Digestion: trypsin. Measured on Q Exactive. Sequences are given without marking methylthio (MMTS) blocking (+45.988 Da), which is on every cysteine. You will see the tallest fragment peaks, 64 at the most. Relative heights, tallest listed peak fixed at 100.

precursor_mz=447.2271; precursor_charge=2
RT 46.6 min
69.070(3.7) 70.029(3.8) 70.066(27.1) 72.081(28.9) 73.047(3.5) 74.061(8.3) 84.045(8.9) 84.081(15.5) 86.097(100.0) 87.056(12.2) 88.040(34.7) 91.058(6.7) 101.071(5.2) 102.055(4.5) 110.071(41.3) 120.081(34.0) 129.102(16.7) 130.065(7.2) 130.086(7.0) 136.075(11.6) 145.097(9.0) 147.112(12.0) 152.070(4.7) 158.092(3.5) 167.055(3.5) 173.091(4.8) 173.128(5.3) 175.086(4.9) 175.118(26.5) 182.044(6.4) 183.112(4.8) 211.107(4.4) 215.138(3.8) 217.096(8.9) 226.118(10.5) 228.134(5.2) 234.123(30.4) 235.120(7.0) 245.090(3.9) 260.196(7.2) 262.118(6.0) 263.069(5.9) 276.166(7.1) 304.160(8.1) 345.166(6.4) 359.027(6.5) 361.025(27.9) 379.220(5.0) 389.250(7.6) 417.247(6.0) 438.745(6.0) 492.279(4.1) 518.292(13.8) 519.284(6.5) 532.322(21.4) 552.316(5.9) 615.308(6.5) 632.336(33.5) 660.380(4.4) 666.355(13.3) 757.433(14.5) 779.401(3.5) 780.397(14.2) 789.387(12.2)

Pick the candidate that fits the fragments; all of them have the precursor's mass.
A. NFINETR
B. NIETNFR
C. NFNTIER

NFNTIER, candidate C. Matched ions (b and y): 5 for A, 3 for B and 7 for C.

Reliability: 99%
Peak identities: 175.12 is y1 +R, 304.16 is y2 +E, 417.25 is y3 +I, 518.29 is y4 +T, 632.34 is y5 +N, 779.40 is y6 +F, 262.12 is b2 +NF, 158.09 is y1-NH3, 615.31 is y5-NH3, 245.09 is b2-NH3, 87.06 is a1, 234.12 is a2, 74.06 is T immonium, 84.05 is E-H2O immonium, 86.10 is L/I immonium, 102.06 is E immonium, 120.08 is F immonium